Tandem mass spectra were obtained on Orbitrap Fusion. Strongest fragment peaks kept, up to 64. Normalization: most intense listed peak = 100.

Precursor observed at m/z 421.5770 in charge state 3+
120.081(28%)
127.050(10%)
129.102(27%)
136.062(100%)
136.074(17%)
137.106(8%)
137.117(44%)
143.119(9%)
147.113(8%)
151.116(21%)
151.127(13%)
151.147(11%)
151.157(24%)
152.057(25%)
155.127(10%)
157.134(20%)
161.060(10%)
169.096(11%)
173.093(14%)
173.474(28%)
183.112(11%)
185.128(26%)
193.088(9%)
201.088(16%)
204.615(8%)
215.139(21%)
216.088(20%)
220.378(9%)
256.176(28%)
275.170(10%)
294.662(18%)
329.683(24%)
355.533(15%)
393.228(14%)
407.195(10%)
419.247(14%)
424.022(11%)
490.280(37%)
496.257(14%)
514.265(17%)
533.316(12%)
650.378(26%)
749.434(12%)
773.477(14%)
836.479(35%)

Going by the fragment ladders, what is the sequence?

With m/z 421.5770 and charge 3+, the precursor has a neutral mass of 1261.709 Da.

We read the y series from the C-terminus, starting from water plus a proton (19.018):
y1 155.127: +136.109 = K(+8.01)
y2 256.176: +101.049 = T
y4 514.265: +258.089 = tentatively E + E
y5 650.378: +136.113 = K(+8.01)
y6 749.434: +99.056 = V
y7 836.479: +87.045 = S
From the final y ion to the whole peptide (MH+): 426.24 = a gap that this step does not resolve

That gives (426.24 Da)SVK(+8.01)(258.089 Da)TK(+8.01); these steps do not settle the rest.

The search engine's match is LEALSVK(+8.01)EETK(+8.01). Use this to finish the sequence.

The gap of 426.24 is LEAL, calculated 426.248.
The gap of 258.089 is EE, calculated 258.085.
Its calculated mass is 1261.710 Da, and the precursor gives 1261.709.

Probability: 99%
Identified fragments:
| m/z | ion |
|---|---|
| 155.127 | y1+ |
| 256.176 | y2+ |
| 514.265 | y4+ |
| 650.378 | y5+ |
| 749.434 | y6+ |
| 836.479 | y7+ |
| 137.117 | y1-H2O+ |
| 120.081 | y2-NH3++ |
| 496.257 | y4-H2O+ |
| 215.139 | a2+ |